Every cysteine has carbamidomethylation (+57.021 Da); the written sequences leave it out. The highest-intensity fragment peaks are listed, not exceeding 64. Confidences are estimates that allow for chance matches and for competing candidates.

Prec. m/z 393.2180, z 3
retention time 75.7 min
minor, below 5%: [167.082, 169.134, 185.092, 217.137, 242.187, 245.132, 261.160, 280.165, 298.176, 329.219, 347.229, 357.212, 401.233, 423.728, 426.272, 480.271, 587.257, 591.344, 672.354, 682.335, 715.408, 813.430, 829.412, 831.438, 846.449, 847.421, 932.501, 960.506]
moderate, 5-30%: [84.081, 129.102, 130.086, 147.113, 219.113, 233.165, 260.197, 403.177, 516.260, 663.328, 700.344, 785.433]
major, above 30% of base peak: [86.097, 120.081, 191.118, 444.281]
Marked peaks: y1 +K = 147.113; y2 +L = 260.197; y3 +S = 347.229; y4 +P = 444.281; y6 +RD = 715.408; y7 +M = 846.449; y7++ = 423.728; y8++ +I = 480.271; b2 +AF = 219.113; y1-H2O = 129.102; y1-NH3 = 130.086; y2-H2O = 242.187; y3-H2O = 329.219; y4-H2O = 426.272; a2 = 191.118; internal PS-H2O = 167.082; internal PS = 185.092; internal IM-CO = 217.137; internal FI-CO = 233.165; internal IM = 245.132; internal FI = 261.160; internal PSL-H2O = 280.165; internal PSL = 298.176; internal IMR = 401.233; internal MRD = 403.177; internal IMRD = 516.260; imm. K-NH3 = 84.081; imm. L/I = 86.097; imm. F = 120.081
Call: AFIMRDPSLK
Reliability: 0.99
Mods: none | Theoretical neutral mass: 1176.6325 Da | Precursor mass error: -0.3 ppm | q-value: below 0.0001 | From protein: Uncharacterized protein (LtaPh_2409100, A0A640KI98) | Residues: 17-26 | Protein's organism: Leishmania tarentolae

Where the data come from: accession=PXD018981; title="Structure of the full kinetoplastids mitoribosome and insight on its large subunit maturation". Species listed for the study: Leishmania tarentolae and Trypanosoma cruzi cruzi. Protease used: trypsin. Acquired on Q Exactive.